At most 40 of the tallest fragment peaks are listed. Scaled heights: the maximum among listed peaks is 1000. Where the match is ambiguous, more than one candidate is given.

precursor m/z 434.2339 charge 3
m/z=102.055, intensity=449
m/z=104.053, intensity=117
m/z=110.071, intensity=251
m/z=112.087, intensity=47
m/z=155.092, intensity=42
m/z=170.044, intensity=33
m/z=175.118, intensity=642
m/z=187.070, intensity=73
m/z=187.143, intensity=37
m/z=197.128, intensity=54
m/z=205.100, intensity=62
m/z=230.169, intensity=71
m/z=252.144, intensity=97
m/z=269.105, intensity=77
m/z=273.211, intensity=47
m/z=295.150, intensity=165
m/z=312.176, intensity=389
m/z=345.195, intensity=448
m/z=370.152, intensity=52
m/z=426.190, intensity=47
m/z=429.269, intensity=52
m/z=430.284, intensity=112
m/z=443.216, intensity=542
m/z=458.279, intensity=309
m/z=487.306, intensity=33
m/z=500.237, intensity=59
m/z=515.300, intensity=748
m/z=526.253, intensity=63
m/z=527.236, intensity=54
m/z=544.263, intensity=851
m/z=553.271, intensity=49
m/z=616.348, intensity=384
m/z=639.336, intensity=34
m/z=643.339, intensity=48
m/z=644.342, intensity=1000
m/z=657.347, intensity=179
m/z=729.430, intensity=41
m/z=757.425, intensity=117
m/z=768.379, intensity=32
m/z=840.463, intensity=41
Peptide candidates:
1) [TMT6plex]-DLGELTMHR (prob. 0.99)
Calculated mass: 1299.6808 Da
Observed mass: 1299.680 Da
Interpreted peaks:
* 644.342 = b4
* 544.263 = y4
* 515.300 = b3
* 175.118 = y1
* 443.216 = y3
* 102.055 = E immonium
* 345.195 = b1
* 312.176 = y2
* 616.348 = a4
* 458.279 = b2
* 110.071 = H immonium
* 657.347 = y5
* 295.150 = y2-NH3
* 104.053 = M immonium
* 757.425 = b5
* 430.284 = a2
* 269.105 = internal-MH
* 187.070 = internal-GE
* 230.169 = cleaved tag
* 526.253 = y4-H2O
* 527.236 = y4-NH3
* 370.152 = internal-TMH
* 112.087 = R-NH3 immonium
* 426.190 = y3-NH3
* 840.463 = b6-H2O
* 729.430 = a5
* 639.336 = y5-H2O
* 487.306 = a3
* 768.379 = y6-H2O

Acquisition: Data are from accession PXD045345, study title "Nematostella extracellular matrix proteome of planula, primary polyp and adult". Sample species: Nematostella vectensis. Sample details: material: decellularized mesoglea (extracellular matrix). The protein sample was treated with trypsin for digestion. Spectrometer: Q Exactive.